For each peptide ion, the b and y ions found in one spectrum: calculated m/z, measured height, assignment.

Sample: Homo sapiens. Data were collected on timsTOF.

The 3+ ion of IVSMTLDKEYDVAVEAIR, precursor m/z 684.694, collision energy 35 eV
488.283 = 891 <y4>; 532.280 = 611 <b5>; 587.351 = 661 <y5>; 648.313 = 331 <b11^2>; 658.388 = 568 <y6>; 697.847 = 439 <b12^2>; 704.359 = 481 <y12^2>; 757.457 = 273 <y7>;
760.391 = 446 <b7>; 811.425 = 999 <y14^2>; 872.484 = 661 <y8>; 876.945 = 668 <y15^2>; 920.461 = 611 <y16^2>; 939.482 = 481 <b17^2>; 969.996 = 668 <y17^2>; 1035.547 = 259 <y9>;
1164.589 = 367 <y10>; 1180.592 = 187 <b10>

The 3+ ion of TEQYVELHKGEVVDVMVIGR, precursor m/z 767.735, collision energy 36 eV
231.098 = 215 <b2>; 444.293 = 698 <y4>; 575.333 = 586 <y5>; 593.299 = 999 <b10^2>; 621.288 = 413 <b5>; 651.366 = 594 <y12^2>; 674.402 = 672 <y6>; 719.895 = 586 <y13^2>;
750.330 = 689 <b6>; 776.437 = 629 <y14^2>; 789.429 = 603 <y7>; 888.497 = 250 <y8>; 890.493 = 904 <y16^2>; 929.456 = 542 <b16^2>; 972.025 = 663 <y17^2>; 1036.054 = 887 <y18^2>;
1173.630 = 715 <y11>

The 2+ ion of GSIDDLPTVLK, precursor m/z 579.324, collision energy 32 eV
373.172 = 751 <b4>; 488.199 = 466 <b5>; 557.366 = 999 <y5>; 670.450 = 398 <y6>; 785.477 = 601 <y7>; 900.504 = 789 <y8>; 1013.588 = 593 <y9>